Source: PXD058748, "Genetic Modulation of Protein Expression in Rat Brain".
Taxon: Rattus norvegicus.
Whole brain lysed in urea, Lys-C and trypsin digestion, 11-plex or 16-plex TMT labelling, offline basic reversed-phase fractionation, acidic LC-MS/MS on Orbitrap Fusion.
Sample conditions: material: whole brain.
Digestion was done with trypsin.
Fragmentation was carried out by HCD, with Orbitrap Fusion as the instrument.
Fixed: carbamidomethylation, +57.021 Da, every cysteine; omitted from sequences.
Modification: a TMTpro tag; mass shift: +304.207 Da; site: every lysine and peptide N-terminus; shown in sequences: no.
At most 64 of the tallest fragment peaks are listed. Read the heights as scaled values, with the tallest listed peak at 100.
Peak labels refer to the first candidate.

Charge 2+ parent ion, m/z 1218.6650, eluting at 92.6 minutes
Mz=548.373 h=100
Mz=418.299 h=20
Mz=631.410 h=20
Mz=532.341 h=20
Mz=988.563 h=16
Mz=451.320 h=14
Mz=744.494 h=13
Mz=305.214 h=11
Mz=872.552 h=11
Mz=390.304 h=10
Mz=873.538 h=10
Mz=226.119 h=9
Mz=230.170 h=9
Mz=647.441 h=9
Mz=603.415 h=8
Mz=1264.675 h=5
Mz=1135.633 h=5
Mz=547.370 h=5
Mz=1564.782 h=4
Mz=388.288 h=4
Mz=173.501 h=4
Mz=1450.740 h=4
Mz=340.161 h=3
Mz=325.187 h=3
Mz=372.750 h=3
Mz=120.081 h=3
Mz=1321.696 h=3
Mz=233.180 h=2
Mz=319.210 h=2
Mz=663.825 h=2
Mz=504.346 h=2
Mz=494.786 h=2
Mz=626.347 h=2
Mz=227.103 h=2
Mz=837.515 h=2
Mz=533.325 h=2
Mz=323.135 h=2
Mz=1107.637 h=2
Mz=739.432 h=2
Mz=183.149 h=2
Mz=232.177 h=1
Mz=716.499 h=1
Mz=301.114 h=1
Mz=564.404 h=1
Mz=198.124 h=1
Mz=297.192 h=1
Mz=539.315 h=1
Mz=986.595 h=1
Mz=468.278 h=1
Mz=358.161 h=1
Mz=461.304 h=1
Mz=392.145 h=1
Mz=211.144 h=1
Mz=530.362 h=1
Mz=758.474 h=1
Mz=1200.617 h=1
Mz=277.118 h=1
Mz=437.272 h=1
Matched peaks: 451.320 -> y_1 +K; 548.373 -> y_2 +P; 647.441 -> y_3 +V; 872.552 -> y_5 +PQ; 986.595 -> y_6 +N; 418.299 -> b_1 +I; 532.341 -> b_2 +N; 631.410 -> b_3 +V; 744.494 -> b_4 +L; 873.538 -> b_5 +E; 988.563 -> b_6 +D; 1135.633 -> b_7 +F; 1264.675 -> b_8 +E; 1321.696 -> b_9 +G; 1450.740 -> b_10 +E; 1564.782 -> b_11 +N; 530.362 -> y_2-H2O; 758.474 -> y_4-NH3; 390.304 -> a_1; 504.346 -> a_2; 603.415 -> a_3; 716.499 -> a_4; 1107.637 -> a_7; 198.124 -> int(PQ-CO); 226.119 -> int(PQ); 277.118 -> int(FE); 301.114 -> int(GEN); 325.187 -> int(PQV); 340.161 -> int(NPQ); 358.161 -> int(LED); 392.145 -> int(EDF); 120.081 -> imm. F; 305.214 -> cleaved tag
Top hit: INVLEDFEGENPQVPK (confident, 99%)
Formula: C97[13C]14H176N22[15N]4O34 | Theoretical neutral mass: 2435.3193 Da | Precursor error: -1.6 ppm | Matched intensity: 85% | Bonds covered: 14 of 15 | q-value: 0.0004 | Source protein: Ephrin A3 (Efna3, A0ABK0LV88) | Protein positions: 219-234 | Taxon: Rattus norvegicus | Neutral mass: 2435.315 Da